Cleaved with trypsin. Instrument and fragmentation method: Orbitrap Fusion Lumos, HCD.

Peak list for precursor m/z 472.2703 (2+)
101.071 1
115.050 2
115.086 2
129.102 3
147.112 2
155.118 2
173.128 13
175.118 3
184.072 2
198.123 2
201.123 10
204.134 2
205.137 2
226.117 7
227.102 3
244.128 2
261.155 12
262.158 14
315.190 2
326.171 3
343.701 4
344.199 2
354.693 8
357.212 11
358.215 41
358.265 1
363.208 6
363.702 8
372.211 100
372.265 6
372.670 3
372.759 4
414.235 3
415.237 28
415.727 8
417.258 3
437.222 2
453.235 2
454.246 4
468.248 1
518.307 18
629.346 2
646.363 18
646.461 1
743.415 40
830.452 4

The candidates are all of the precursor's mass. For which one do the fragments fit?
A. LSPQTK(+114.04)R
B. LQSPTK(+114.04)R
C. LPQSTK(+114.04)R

Option: A; peptide: LSPQTK(+114.04)R. The counts of b and y ions that match are 9 for A, 5 for B and 5 for C.

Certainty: very high, 99%
Peak labels:
ion	m/z
y5++	372.211
y5	743.415
y4	646.363
y3	518.307
a2	173.128
b2	201.123
y5-NH3++	363.702
y6++	415.727
internal PQ	226.117
y5-H2O++	363.208
y6	830.452
y1	175.118
y2	417.258
internal PQ-CO	198.123
y4-NH3	629.346
Q immonium	101.071